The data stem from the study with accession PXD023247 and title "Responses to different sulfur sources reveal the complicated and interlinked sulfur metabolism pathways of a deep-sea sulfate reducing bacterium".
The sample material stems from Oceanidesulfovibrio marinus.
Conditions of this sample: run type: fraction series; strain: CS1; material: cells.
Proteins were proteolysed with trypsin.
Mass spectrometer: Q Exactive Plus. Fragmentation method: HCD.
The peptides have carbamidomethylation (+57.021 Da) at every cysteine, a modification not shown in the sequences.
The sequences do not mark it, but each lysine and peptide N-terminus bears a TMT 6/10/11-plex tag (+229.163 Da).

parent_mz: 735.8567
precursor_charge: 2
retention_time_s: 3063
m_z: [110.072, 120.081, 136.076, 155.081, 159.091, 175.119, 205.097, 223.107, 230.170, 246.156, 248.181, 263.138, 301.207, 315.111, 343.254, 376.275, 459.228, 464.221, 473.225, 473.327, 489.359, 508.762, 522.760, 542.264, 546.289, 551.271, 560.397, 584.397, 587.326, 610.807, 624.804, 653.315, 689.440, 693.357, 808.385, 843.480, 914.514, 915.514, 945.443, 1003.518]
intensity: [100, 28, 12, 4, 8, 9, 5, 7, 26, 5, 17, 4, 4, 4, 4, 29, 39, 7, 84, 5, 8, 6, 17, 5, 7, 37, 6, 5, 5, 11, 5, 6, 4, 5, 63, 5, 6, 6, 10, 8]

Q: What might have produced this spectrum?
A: {"AGGMFDHVGFGF": "99%"}

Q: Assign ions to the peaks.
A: 110.072 imm(H), 473.225 b7++, 808.385 b6+, 551.271 b9++, 120.081 imm(F), 230.170 tag ion, 522.760 b8++, 945.443 b7+, 223.107 y2+, 546.289 b4+, 464.221 b7-H2O++, 653.315 b11++, 205.097 y2-H2O+, 693.357 b5+, 542.264 b9-H2O++, 624.804 b10++, 301.207 b1+

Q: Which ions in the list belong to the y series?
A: y2.

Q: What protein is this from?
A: Thioredoxin domain-containing protein (E8L03_17265, A0ABX6NIV0), residues 244 to 255; number of other genes with the same peptide: 1.